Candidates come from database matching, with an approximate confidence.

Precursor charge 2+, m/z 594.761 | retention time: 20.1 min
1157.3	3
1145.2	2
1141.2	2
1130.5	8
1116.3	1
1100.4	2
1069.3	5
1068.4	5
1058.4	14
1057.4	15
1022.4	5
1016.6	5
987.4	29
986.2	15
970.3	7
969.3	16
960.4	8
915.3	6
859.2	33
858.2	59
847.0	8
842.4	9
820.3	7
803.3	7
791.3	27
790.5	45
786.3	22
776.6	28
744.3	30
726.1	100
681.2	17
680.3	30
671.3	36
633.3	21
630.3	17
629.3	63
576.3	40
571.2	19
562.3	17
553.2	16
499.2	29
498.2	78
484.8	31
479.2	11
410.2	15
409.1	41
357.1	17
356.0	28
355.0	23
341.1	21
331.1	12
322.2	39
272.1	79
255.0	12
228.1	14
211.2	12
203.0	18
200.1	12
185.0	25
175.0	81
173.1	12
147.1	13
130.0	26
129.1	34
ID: MAQNDMPEPR, probability 99%
Monoisotopic mass: 1187.5063 Da
Explained intensity: 39%
Bond coverage: 7 of 9
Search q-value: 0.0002
Order taken from the database: P7-E8, P9-R10
Assignments: 272.1 (y(2)) | 498.2 (y(4)) | 629.3 (y(5)) | 744.3 (y(6)) | 858.2 (y(7)) | 1057.4 (y(9)) | 203.0 (b(2)) | 331.1 (b(3)) | 255.0 (y(2)-NH3) | 969.3 (y(8)-NH3) | 185.0 (b(2)-H2O) | 175.0 (y(1) or a(2)) | 499.2 (y(4) iso1) | 630.3 (y(5) iso1) | 859.2 (y(7) iso1) | 970.3 (y(8)-NH3 iso1)

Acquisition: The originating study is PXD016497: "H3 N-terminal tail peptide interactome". Sample from Xenopus laevis. Experimental condition: material: egg extract; extract: biotinylated H3.3 N-terminal tail peptide pull-down, streptavidin beads. Digestion protease: trypsin. How were the spectra acquired? On Orbitrap Fusion, using HCD. Fragment m/z values are accurate only to about 0.5.